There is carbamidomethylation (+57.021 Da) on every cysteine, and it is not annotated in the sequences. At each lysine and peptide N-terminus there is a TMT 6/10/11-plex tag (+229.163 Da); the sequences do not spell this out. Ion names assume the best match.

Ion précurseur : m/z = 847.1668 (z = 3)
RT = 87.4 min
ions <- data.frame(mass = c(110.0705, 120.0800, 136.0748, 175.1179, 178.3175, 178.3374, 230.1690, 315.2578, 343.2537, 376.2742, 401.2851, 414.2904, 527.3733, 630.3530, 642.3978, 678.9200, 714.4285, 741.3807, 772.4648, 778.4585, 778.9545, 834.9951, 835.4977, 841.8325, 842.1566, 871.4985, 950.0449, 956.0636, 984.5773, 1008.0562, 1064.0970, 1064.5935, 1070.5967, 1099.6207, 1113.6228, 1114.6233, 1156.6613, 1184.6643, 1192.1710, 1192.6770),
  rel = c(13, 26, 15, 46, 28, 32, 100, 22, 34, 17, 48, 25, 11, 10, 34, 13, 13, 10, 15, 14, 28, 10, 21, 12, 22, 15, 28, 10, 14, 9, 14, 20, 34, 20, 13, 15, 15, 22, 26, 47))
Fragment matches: y(1) at 175.1179 | tag ion at 230.1690 | a(1) at 315.2578 | b(1) at 343.2537 | y(3) at 401.2851 | b(2) at 414.2904 | b(3) at 527.3733 | y(6) at 630.3530 | b(4) at 642.3978 | internal NLEK at 714.4285 | y(7)-NH3 at 741.3807 | b(10)++ at 778.4585 | b(11)++ at 834.9951 | y(8) at 871.4985 | y(9) at 984.5773 | y(10) at 1113.6228 | y(10) iso1 at 1114.6233 | y(11) at 1184.6643
Leading candidate: IAIDNLEKAELLQGGDLLR
Chance of being right: 99%
Mods: only the fixed ones | Molecular formula: C107[13C]8H197N27[15N]2O34 | Calculated mass: 2538.4787 Da | Mass error: -0.0 ppm | Bonds covered: 11 of 18 | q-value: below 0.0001 | Species: Homo sapiens | Observed mass: 2538.479 Da

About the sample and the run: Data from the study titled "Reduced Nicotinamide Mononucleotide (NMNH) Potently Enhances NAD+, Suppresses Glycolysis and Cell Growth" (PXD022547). The biological source of the sample is Homo sapiens. Experimental condition: material: cultured cells. The protease here was trypsin. Spectra were recorded on Orbitrap Fusion Lumos using HCD fragmentation.